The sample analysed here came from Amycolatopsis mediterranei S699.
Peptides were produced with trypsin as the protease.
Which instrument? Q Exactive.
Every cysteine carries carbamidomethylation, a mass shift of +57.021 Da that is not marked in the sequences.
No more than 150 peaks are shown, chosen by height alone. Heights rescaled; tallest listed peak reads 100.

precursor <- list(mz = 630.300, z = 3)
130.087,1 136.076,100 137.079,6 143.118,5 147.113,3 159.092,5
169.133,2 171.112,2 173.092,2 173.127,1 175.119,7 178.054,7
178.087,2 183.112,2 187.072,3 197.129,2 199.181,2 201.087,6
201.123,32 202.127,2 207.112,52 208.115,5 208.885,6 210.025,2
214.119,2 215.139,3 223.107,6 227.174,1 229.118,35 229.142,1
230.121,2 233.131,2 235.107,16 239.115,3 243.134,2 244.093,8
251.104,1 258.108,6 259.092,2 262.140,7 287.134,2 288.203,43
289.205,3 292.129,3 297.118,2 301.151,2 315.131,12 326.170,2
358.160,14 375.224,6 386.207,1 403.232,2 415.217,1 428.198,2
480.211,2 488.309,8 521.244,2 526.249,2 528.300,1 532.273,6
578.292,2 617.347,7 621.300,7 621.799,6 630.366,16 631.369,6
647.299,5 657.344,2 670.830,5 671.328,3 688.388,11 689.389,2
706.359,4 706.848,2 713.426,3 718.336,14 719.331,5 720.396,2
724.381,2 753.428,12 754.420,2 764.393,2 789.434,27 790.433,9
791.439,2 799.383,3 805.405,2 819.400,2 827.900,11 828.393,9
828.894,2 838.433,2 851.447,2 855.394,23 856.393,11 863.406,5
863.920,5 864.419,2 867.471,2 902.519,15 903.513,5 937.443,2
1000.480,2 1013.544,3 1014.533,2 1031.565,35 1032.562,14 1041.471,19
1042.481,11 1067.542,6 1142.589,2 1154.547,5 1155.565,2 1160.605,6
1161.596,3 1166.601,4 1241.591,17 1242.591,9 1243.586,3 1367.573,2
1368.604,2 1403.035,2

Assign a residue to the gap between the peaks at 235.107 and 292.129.
Here the gap is 57.022, a match for glycine (G) with its residue mass of 57.021.

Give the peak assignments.
175.119 [y(1) +R]; 288.203 [y(2) +L]; 403.232 [y(3) +D]; 532.273 [y(4) +E]; 647.299 [y(5) +D]; 718.336 [y(6) +A]; 855.394 [y(7) +H]; 428.198 [y(7)++]; 1041.471 [y(8) +W]; 521.244 [y(8)++]; 1154.547 [y(9) +L]; 1241.591 [y(10) +S]; 621.300 [y(10)++]; 670.830 [y(11)++ +V]; 706.359 [y(12)++ +A]; 799.383 [y(14)++ +GE]; 827.900 [y(15)++ +G]; 863.406 [y(16)++ +A]; 235.107 [b(2) +YA]; 292.129 [b(3) +G]; 386.207 [y(3)-NH3]; 207.112 [a(2)]; 143.118 [internal AV-CO]; 171.112 [internal AV]; 173.092 [internal EA-CO]; 173.127 [internal SL-CO]; 183.112 [internal SL-H2O]; 187.072 [internal GE]; 201.087 [internal EA]; 201.123 [internal SL]; 244.093 [internal GGE]; 258.108 [internal GEA]; 315.131 [internal AGGE]; 136.076 [imm Y]; 159.092 [imm W]; 137.079 [imm Y iso1]; 202.127 [internal SL iso1]; 208.115 [a(2) iso1]; 289.205 [y(2) iso1]; 621.799 [y(10)++ iso1]; 671.328 [y(11)++ iso1]; 856.393 [y(7) iso1]; 1042.481 [y(8) iso1]; 1242.591 [y(10) iso1]; 1243.586 [y(10) iso2]

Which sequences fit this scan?
YAGGEAVSLWHADEDLR
Est. probability: 0.99
Likely also present: VEELTAELLDK, 2+, precursor 630.34. Ions: 147.113 [y(1)]; 229.118 [b(2)]; 262.140 [y(2)]; 358.160 [b(3)]; 375.224 [y(3)]; 488.309 [y(4)]; 617.347 [y(5)]; 688.388 [y(6)]; 789.434 [y(7)]; 902.519 [y(8)]; 1031.565 [y(9)]; 1160.605 [y(10)]